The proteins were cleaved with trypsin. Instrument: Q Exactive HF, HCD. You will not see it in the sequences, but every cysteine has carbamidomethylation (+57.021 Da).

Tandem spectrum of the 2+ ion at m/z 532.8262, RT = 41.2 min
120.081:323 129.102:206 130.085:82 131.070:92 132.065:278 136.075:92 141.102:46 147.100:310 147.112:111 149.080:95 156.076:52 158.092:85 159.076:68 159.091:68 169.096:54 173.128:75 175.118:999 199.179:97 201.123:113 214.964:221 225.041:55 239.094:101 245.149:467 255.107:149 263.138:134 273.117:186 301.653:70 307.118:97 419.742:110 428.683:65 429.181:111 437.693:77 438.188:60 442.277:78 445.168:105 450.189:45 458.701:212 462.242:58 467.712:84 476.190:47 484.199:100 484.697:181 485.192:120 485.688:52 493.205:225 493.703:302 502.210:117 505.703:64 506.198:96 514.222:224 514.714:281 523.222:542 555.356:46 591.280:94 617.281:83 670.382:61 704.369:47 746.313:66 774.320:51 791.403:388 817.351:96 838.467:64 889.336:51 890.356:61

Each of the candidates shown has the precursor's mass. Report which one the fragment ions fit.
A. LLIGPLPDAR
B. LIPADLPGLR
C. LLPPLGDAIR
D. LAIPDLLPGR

B = LIPADLPGLR. The matched b and y ions number 3 for A, 6 for B, 3 for C and 4 for D.

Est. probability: 0.99
Assignments:
158.092 → y1-17
175.118 → y1
199.179 → a2
419.742 → y8^2+
442.277 → y4
555.356 → y5
670.382 → y6
838.467 → y8